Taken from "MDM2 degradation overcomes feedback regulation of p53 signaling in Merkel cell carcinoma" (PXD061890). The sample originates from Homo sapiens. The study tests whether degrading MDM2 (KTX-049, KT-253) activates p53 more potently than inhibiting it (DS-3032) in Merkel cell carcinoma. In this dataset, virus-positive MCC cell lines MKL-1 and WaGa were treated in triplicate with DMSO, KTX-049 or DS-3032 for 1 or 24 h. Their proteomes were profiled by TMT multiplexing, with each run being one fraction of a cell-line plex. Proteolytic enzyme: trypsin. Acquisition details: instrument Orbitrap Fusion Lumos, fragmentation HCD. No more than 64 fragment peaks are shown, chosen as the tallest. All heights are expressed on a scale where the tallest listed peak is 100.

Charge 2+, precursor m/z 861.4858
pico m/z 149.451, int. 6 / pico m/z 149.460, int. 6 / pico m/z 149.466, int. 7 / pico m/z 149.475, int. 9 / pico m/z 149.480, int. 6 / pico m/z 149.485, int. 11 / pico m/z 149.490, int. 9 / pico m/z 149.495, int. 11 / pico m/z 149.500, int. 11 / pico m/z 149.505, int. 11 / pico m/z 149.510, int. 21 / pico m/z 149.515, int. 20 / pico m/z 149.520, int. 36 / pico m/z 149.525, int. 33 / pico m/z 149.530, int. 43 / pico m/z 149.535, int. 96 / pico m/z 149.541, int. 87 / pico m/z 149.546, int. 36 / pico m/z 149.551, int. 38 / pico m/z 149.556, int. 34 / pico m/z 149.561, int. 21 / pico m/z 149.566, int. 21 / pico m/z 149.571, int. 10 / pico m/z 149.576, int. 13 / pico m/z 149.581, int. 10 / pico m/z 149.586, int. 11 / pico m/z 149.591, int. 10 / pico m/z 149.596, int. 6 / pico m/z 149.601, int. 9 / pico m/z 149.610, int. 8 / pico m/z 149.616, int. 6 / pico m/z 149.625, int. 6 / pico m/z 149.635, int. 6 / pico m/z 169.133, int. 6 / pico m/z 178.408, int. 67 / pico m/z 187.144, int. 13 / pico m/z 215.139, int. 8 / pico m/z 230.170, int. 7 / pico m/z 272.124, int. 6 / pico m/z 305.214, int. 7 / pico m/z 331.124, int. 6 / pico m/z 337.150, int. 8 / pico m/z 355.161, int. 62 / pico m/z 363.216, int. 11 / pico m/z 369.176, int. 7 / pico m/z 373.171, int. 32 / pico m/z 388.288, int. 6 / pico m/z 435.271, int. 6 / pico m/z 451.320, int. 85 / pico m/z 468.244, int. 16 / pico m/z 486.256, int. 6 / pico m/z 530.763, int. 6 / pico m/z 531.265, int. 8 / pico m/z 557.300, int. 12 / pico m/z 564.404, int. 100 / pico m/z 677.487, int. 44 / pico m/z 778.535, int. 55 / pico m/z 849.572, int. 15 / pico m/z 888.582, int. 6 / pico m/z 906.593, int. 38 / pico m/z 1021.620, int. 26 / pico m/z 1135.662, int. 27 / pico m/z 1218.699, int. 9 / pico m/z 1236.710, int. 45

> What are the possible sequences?
GDVTITNDGATILK[TMTpro], probability 99%

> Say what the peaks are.
y1 (451.320); y2 (564.404); y3 (677.487); y4 (778.535); y5 (849.572); y6 (906.593); y7 (1021.620); y8 (1135.662); y9 (1236.710); b3 (272.124); b4 (373.171); b5 (486.256); y6-18 (888.582); y9-18 (1218.699); b4-18 (355.161); b5-18 (468.244); int. TI-28 (187.144); int. TI (215.139); int. TND (331.124); whole tag (305.214)

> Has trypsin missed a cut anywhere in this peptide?
The peptide contains none.